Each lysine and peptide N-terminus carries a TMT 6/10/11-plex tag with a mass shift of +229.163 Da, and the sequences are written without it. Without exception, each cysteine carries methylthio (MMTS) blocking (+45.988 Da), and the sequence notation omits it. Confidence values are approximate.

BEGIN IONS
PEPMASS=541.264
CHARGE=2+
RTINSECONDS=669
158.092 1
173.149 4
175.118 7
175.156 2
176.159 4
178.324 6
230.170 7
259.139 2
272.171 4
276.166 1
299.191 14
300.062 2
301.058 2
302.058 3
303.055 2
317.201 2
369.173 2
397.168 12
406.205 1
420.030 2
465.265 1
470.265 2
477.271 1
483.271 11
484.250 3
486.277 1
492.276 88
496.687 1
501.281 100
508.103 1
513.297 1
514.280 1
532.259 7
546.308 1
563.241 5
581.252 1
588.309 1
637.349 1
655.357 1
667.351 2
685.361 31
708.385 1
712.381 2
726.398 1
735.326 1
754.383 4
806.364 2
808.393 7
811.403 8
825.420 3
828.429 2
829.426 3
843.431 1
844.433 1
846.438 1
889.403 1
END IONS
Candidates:
1. S(+79.97)PSPGATR	confident
PTMs: phosphorylation on S1
Chemical formula: C39[13C]4H74N12[15N]O17P
Calculated mass: 1080.5168 Da
Intensity explained: 75%
Cleavages seen: 6 of 7
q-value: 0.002
Assigned peaks: 158.09 y1-17; 175.12 y1; 230.17 intact tag; 259.14 y2-17; 276.17 y2; 369.17 a1; 397.17 b1; 483.27 b3-98; 484.25 y5-17; 492.28 precursor-98^2; 501.28 y5; 532.26 precursor-18^2; 563.24 b3-18; 581.25 b3; 588.31 y6; 637.35 b5-98; 667.35 y7-18; 685.36 y7; 708.39 b6-98; 735.33 b5; 806.36 b6; 889.40 b7-18

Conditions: The sample material stems from Mus musculus. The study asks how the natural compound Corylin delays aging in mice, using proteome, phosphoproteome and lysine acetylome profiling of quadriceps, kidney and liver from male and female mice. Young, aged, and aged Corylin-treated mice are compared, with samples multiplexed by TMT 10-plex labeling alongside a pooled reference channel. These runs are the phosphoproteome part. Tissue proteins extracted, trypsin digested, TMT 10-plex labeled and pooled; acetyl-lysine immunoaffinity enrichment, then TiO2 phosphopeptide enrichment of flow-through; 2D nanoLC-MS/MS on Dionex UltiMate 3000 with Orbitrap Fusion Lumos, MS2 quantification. Experimental condition: strain: C57BL/6J; material: quadriceps muscle; extract: TiO2 phosphopeptide enrichment (acetyl-lysine flow-through); sex: female; mixed groups: young, aged, aged + Corylin, pooled reference. Proteins were cut into peptides with trypsin. The instrument was Orbitrap Fusion Lumos.